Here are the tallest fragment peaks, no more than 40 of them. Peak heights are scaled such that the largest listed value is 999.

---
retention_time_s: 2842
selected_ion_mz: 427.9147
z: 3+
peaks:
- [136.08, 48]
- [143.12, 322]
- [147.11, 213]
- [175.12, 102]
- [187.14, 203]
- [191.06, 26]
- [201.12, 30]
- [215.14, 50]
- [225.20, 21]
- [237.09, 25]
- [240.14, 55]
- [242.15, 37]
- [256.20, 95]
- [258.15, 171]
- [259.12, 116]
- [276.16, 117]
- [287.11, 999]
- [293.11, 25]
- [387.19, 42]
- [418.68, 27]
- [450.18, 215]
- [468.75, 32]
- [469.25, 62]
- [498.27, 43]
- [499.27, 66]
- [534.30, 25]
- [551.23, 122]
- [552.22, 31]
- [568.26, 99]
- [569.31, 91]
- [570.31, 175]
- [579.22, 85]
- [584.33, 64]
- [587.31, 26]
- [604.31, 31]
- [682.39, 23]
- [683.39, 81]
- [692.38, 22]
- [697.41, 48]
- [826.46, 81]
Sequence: TLLQEIGSHKR (confidence 99%)
Modifications: none
Molecular formula: C55H96N18O17
Theoretical neutral mass: 1280.7201 Da
Mass error: +1.7 ppm
Bonds covered: 5 of 10
Measured neutral mass: 1280.722 Da
Order taken from the database: T1-L2, L3-Q4, G7-K10
Marked peaks: 175.12 [y1] | 187.14 [a2] | 215.14 [b2] | 468.75 [y8-H2O²⁺] | 469.25 [y8-NH3²⁺] | 534.30 [y9²⁺] | 584.33 [y5] | 697.41 [y6] | 826.46 [y7]

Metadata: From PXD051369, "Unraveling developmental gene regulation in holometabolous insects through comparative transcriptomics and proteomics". Species of origin: Bombyx mori. Sample conditions: material: whole animal; time: pupa, day 3 post-pupation; stage: pupa. Digested with trypsin. Spectra were recorded on Orbitrap Exploris 480 using HCD fragmentation.